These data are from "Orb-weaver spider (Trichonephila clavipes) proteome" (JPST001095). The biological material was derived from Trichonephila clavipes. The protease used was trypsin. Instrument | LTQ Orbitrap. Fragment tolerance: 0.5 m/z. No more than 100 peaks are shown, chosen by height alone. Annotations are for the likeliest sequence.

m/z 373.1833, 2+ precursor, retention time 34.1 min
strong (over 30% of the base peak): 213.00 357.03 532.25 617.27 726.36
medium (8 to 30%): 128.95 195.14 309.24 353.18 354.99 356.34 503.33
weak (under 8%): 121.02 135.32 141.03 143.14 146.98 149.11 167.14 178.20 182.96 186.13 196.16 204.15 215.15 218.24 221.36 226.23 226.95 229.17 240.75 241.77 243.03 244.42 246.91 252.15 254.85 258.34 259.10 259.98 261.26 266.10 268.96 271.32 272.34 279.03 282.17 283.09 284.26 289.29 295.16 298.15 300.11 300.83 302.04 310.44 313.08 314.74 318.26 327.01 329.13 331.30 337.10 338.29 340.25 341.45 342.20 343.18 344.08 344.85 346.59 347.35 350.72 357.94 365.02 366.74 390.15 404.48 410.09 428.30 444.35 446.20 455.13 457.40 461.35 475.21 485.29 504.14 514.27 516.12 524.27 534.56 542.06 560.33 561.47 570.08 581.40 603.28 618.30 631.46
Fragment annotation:
146.98: y1 +K
446.20: y6
503.33: y7 +G
560.33: y8 +G
617.27: y9 +G
309.24: y9²⁺
344.85: y10²⁺ +A
128.95: b2 +GA
353.18: b6-H2O
504.14: y7 isotope
561.47: y8 isotope
618.30: y9 isotope
Top candidate: GAGGGAGGGGK (99%)
Formula: C28H48N12O12; Bonds covered: 6 of 10; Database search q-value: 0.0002; Neutral mass: 744.352 Da; Order not fixed by the main ion series: A6-G10